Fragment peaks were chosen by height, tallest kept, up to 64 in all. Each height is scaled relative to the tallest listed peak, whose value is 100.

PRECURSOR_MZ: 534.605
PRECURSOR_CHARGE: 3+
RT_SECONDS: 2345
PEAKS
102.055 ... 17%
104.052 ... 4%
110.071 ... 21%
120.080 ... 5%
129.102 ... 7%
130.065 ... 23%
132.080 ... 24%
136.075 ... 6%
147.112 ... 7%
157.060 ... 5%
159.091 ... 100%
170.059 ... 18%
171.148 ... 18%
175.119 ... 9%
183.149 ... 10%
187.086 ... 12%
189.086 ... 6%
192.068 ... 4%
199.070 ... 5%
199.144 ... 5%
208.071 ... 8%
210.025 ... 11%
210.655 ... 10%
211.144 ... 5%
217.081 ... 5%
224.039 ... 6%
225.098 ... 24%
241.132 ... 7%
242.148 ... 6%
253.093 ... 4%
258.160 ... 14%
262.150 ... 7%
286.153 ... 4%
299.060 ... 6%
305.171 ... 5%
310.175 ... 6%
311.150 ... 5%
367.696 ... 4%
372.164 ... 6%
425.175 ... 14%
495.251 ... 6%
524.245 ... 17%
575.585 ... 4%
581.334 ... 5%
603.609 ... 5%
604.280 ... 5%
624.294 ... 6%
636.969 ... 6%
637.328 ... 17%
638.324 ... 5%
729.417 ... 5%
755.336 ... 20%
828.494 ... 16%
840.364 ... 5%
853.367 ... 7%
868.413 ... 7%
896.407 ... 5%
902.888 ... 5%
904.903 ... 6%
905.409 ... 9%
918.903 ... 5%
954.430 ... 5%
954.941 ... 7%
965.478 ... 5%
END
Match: ATHDVLPLMENAYK, confident, 99%
Chemical formula: C71H112N18O22S
Theoretical neutral mass: 1600.7919 Da
Matched intensity: 26%
Bonds covered: 9 of 13
Measured neutral mass: 1600.793 Da
Order taken from the database: A1-D4, N11-A12
Ion assignments: 110.07 = imm(H); 755.34 = y6; 524.25 = b5; 637.33 = b6; 102.06 = imm(E); 425.18 = b4; 129.10 = y1-H2O; 868.41 = y7; 147.11 = y1; 624.29 = y5; 495.25 = y4; 136.08 = imm(Y); 310.18 = y2; 638.32 = y11-NH3^2; 965.48 = y8; 104.05 = imm(M); 367.70 = b7^2

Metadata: For digestion, trypsin was used. Source instrument: Q Exactive HF.